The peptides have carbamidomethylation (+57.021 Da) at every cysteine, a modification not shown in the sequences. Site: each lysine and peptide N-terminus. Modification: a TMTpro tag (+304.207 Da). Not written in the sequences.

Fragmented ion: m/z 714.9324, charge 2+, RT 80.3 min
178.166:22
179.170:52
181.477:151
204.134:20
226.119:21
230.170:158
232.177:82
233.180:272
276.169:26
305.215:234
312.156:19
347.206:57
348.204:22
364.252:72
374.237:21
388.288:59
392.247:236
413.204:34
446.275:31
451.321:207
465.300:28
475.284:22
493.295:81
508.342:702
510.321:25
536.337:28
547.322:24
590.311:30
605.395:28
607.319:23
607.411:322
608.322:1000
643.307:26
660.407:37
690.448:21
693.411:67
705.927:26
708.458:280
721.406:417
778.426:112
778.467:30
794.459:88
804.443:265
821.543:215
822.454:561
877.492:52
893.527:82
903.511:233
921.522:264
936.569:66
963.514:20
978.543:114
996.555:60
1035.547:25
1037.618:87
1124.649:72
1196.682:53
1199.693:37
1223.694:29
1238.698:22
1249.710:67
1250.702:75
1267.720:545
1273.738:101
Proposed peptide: STDLTVGK (confidence 0.99)
Elemental formula: C50[13C]14H111N11[15N]4O20 | Backbone bonds with an ion: 7 of 7 | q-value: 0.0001
Peaks accounted for: 451.321 = y1+, 508.342 = y2+, 607.411 = y3+, 708.458 = y4+, 821.543 = y5+, 936.569 = y6+, 1037.618 = y7+, 392.247 = b1+, 493.295 = b2+, 608.322 = b3+, 721.406 = b4+, 822.454 = b5+, 921.522 = b6+, 978.543 = b7+, 690.448 = y4-H2O+, 475.284 = b2-H2O+, 590.311 = b3-H2O+, 804.443 = b5-H2O+, 903.511 = b6-H2O+, 364.252 = a1+, 465.300 = a2+, 693.411 = a4+, 794.459 = a5+, 893.527 = a6+, 705.927 = prec-H2O++, 305.215 = intact tag

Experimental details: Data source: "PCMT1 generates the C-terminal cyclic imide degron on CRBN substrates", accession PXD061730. The study covers Homo sapiens and Mus musculus. The sample: run type: fraction series; material: hippocampus; tmt channels: wild type and Crbn knockout mice (4 each); fraction: 7. Proteolysis was carried out with trypsin. How were the spectra acquired? On Orbitrap Eclipse, using HCD.